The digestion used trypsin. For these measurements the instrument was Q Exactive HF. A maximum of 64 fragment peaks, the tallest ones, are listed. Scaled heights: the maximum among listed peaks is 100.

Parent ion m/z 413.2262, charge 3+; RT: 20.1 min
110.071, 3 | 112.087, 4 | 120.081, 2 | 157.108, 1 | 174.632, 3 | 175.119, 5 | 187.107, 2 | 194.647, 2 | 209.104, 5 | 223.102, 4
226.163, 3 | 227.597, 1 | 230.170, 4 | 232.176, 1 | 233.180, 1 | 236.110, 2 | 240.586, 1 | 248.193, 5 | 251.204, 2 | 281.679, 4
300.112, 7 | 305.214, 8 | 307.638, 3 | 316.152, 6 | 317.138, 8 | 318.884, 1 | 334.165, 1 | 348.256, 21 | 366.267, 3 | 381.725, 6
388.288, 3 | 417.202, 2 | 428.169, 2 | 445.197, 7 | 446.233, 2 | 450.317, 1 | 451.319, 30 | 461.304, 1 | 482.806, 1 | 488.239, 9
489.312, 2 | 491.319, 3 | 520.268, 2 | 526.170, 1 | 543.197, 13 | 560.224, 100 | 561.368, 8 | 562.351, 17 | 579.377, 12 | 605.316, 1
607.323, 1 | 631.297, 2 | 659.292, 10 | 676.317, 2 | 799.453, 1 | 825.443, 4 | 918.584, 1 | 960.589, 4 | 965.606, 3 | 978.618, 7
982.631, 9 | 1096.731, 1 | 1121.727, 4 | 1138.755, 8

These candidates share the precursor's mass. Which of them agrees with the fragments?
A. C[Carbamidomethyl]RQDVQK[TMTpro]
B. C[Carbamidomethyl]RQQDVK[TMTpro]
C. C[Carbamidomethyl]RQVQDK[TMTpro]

Option A. In terms of matched b and y ions, the counts are 8 for A, 5 for B and 5 for C.

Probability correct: 0.95
Ion assignments: 112.09 Imm-R-NH3, 223.10 b3++, 226.16 y1++, 281.68 y2-NH3++, 300.11 b2-NH3, 305.21 whole tag, 317.14 b2, 417.20 a3, 428.17 b3-NH3, 445.20 b3, 451.32 y1, 543.20 b4-NH3, 560.22 b4, 561.37 y2-H2O, 562.35 y2-NH3, 579.38 y2, 631.30 a5, 659.29 b5